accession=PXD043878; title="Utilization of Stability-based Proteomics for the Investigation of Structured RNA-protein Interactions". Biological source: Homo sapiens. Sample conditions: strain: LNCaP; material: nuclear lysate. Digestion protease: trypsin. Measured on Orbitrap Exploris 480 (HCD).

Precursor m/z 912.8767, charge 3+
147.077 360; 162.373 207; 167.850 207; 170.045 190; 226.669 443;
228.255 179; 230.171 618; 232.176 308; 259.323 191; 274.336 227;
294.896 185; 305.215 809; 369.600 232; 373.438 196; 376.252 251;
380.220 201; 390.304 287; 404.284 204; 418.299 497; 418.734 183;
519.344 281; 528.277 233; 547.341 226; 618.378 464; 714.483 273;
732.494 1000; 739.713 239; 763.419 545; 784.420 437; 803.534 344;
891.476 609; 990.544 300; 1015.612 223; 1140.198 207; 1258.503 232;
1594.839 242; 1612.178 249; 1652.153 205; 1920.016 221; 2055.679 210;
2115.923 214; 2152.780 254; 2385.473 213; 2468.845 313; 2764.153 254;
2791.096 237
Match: [TMTpro]-LTEDQVPALK[TMTpro]TEAPLAK[TMTpro] [90%]
Mods: a TMTpro tag on the N-terminus, a TMTpro tag on K10 and a TMTpro tag on K17
Elemental formula: C105[13C]21H213N23[15N]6O36
Monoisotopic mass: 2735.6255 Da
Error: -6.3 ppm
Share of listed intensity explained: 36%
Source protein: Microtubule-associated protein 4 (MAP4, P27816)
Protein's organism: Homo sapiens
Peptide ends: one end was not made by the enzyme
Ion assignments: y4 732.494 | cleaved tag 305.215 | b5 891.476 | b4 763.419 | b1 418.299 | y5 803.534 | b6 990.544 | a1 390.304 | b2 519.344 | y4-H2O 714.483 | y7-H2O 1015.612